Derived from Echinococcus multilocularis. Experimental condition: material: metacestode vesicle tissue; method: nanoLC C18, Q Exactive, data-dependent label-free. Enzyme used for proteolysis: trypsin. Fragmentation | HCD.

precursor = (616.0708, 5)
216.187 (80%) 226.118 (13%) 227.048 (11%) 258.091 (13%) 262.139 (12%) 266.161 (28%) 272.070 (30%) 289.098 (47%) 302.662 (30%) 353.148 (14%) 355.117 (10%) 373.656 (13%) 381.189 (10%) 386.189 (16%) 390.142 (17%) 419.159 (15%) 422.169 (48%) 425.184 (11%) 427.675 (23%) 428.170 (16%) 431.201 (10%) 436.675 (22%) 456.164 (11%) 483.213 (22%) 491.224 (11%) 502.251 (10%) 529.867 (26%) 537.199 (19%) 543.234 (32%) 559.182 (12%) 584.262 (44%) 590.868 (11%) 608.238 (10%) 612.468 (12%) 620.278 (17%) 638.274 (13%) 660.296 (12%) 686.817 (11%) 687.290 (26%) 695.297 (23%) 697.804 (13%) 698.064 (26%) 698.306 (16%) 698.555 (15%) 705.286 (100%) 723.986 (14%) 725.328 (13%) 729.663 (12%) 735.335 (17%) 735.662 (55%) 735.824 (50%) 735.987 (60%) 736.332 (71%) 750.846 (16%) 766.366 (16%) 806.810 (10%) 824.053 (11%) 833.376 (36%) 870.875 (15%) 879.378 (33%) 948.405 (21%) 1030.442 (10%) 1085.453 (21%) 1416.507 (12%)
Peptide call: C(cam)QTGC(cam)HKPGVGHGTEPC(cam)KHDKPADC(cam)DK (confident, 99%)
Molecular formula: C123H194N42O43S4; Theoretical neutral mass: 3075.3168 Da; Backbone bonds with an ion: 15 of 26; Protein match: Expressed conserved protein (EmuJ_000108800, A0A087VYA2); Species: Echinococcus multilocularis; Stretches of unproven order: C1-Q2, G4-C5, H6-K7, P8-H12, G13-E15, C17-K18, D26-K27
Fragment assignments: internal PC(cam) at 258.091 | y2 at 262.139 | internal HK at 266.161 | b2-17 at 272.070 | b2 at 289.098 | y6(2+) at 353.148 | internal GC(cam)H at 355.117 | internal KHD at 381.189 | b3 at 390.142 | y3 at 422.169 | b7-18(2+) at 427.675 | b7-17(2+) at 428.170 | b7(2+) at 436.675 | internal TGC(cam)H at 456.164 | internal GC(cam)HK at 483.213 | y4 at 537.199 | y9(2+) at 543.234 | internal PADC(cam)D at 559.182 | y5 at 608.238 | parent-18(5+) at 612.468 | b12(2+) at 660.296 | y11(2+) at 687.290 | y6 at 705.286 | y20(3+) at 735.662 | y12(2+) at 735.824 | y12(2+) M+1 at 736.332 | internal PC(cam)KHDK at 766.366 | y22(3+) at 824.053 | y7 at 833.376 | y15-17(2+) at 870.875 | y15(2+) at 879.378 | y8 at 948.405 | y9 at 1085.453